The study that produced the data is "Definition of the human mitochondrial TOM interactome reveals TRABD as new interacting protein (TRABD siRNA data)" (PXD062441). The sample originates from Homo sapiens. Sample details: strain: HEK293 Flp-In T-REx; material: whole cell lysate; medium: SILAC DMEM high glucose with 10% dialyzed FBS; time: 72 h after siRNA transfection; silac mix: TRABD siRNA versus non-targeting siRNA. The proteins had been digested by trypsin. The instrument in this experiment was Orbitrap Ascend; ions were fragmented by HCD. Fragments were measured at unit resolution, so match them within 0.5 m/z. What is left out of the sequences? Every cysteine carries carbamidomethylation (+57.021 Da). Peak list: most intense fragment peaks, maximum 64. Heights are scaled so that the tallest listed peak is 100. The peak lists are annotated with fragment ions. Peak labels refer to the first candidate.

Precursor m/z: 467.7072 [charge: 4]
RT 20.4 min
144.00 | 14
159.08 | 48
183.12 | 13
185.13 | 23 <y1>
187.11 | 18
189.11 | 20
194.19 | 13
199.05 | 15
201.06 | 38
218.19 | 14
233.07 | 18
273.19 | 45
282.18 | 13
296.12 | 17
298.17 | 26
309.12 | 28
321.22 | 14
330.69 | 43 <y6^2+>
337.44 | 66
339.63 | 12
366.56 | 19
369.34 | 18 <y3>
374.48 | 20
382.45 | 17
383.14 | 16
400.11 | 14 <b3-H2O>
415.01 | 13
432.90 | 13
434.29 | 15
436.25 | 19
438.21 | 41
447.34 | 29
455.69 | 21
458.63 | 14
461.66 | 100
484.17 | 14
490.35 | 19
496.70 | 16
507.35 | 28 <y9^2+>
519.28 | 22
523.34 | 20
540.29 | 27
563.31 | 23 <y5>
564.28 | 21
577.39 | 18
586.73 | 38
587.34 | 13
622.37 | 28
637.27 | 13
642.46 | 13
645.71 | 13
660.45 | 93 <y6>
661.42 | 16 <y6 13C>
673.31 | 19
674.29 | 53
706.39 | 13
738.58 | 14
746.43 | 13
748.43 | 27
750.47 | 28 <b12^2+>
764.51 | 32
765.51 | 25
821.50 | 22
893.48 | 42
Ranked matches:
#1 EQCCYNCGK(+8.01)PGHLAR(+10.01) | 99%
Modifications: a heavy SILAC label on K9 and a heavy SILAC label on R15
Precursor mass error: -2.4 ppm
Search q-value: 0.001
Protein: CCHC-type zinc finger nucleic acid binding protein (CNBP, P62633)
Taxon: Homo sapiens
Order not shown by the fragments: E1-N6, C7-K9, G11-H12, L13-A14